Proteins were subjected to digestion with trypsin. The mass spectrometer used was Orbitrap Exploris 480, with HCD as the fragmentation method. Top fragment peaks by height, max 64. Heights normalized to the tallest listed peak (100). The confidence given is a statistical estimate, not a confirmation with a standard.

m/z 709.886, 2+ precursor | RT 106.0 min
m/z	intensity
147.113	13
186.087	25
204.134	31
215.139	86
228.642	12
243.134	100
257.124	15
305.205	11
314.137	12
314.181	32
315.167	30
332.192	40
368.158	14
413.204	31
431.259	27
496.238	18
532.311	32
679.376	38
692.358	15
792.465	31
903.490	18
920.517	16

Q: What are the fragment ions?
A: b_2+ 243.13; a_2+ 215.14; y_3+ 332.19; y_6+ 679.38; y_3-H2O+ 314.18; y_5+ 532.31; y_7+ 792.47; y_2+ 204.13; y_3-NH3+ 315.17; y_4+ 431.26; int AN 186.09; y_8-NH3+ 903.49; y_8+ 920.52; int ANA 257.12; y_1+ 147.11

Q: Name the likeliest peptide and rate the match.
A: LEANAQIFTVQGK
Assignment confidence: firm, 99%
Lower-ranked matches: -

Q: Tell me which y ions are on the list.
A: y1, y2, y3, y4, y5, y6, y7 and y8.